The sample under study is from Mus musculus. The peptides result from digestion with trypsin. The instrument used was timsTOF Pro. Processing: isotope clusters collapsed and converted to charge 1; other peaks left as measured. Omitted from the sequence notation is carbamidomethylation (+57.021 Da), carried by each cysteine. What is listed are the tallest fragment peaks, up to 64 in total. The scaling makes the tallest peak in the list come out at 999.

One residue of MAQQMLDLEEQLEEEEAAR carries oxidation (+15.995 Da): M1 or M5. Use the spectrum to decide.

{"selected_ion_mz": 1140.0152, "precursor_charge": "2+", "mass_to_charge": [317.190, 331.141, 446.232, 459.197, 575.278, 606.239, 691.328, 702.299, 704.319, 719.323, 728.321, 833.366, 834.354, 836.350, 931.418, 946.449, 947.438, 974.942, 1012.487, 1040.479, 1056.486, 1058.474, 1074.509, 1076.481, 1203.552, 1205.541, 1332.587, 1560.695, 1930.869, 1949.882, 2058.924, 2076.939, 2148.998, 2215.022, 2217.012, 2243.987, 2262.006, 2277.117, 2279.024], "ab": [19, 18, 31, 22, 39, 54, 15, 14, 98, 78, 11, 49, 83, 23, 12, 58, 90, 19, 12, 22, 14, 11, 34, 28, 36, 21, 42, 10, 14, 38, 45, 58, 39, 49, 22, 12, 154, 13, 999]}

The peptide is MAQQM[Oxidation]LDLEEQLEEEEAAR, with the modification on M5. Take b4 at 459.197, y16++ at 974.942 and y17 at 2076.939: this evidence fits M5 and not M1.

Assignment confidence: 0.99
Marked peaks: y3 (317.190); y4 (446.232); y5 (575.278); y6 (704.319); y7 (833.366); y8 (946.449); y9 (1074.509); y10 (1203.552); y11 (1332.587); y13 (1560.695); y16++ (974.942); y17 (2076.939); b3 (331.141); b4 (459.197); b5 (606.239); b6 (719.323); b7 (834.354); b8 (947.438); b9 (1076.481); b10 (1205.541); y9-H2O (1056.486); y16-H2O (1930.869); y17-H2O (2058.924); b6-NH3 (702.299); b9-H2O (1058.474); a6 (691.328); precursor (2279.024)